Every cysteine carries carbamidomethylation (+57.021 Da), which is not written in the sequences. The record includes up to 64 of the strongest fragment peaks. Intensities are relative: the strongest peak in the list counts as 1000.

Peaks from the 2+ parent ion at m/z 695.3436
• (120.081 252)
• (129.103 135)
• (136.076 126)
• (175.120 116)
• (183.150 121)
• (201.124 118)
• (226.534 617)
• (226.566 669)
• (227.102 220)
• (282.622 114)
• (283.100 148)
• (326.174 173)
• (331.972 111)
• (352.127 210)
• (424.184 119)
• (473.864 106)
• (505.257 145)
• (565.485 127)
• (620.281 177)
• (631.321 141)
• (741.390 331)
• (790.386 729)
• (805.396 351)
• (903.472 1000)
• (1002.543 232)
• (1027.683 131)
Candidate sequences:
- EGNSVLGIDCLGR | 0.99
Modifications: only the fixed ones | Intensity explained: 38% | Bonds covered: 6 of 12 | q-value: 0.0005
Matched peaks:
175.12 y1
283.10 b3-18
505.26 y4
620.28 y5
790.39 y7
903.47 y8
1002.54 y9

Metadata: Species of origin: Fomitopsis pinicola. For digestion, trypsin was used. Mass spectrometer: Orbitrap Exploris 480.